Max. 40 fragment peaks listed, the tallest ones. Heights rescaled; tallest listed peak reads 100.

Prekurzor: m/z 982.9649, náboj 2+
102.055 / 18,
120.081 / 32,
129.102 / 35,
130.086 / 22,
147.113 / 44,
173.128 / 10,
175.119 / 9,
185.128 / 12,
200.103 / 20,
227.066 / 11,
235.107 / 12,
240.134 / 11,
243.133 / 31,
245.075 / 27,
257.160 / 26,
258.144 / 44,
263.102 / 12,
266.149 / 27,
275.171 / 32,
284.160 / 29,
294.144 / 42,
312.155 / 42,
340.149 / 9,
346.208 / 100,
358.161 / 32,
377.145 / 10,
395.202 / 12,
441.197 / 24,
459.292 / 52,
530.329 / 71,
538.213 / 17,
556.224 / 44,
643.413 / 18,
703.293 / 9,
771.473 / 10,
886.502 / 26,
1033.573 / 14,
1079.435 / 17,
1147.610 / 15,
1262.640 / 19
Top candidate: (-17.03)-QSIEDFDNFDQIALAQK
Match confidence: confident, 99%
Chemical formula: C87H129N21O31
Calculated mass: 1963.9163 Da
Mass error: -0.6 ppm
Matched intensity: 93%
Bonds covered: 14 of 16
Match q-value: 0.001
Order not fixed by the main ion series: Q1-I3
Ions assigned: {"102.055": "E immonium", "120.081": "F immonium", "129.102": "y1-H2O", "130.086": "y1-NH3", "147.113": "y1", "185.128": "internal IA", "200.103": "internal AQ", "227.066": "internal ED-H2O", "235.107": "internal DF-CO", "243.133": "internal IE", "245.075": "internal ED", "257.160": "y2-H2O", "258.144": "y2-NH3", "263.102": "internal DF", "275.171": "y2", "284.160": "a3", "294.144": "b3-H2O", "312.155": "b3", "340.149": "internal IED-H2O", "346.208": "y3", "358.161": "internal IED", "377.145": "internal FDN", "441.197": "b4", "459.292": "y4", "530.329": "y5", "538.213": "b5-H2O", "556.224": "b5", "643.413": "y6", "703.293": "b6", "771.473": "y7", "886.502": "y8", "1033.573": "y9", "1079.435": "b9", "1147.610": "y10", "1262.640": "y11"}

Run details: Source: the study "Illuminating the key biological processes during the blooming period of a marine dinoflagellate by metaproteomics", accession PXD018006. Sample organism: Prorocentrum donghaiense. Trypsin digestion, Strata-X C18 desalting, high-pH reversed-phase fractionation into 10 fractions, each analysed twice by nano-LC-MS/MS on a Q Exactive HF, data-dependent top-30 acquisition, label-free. Recorded for this sample: material: cells (field phytoplankton); setting: coastal sea, dinoflagellate bloom area; extract: tryptic peptides, high-pH reversed-phase fraction. Cleaved with trypsin. Fragmentation was carried out by HCD, with Q Exactive HF as the instrument.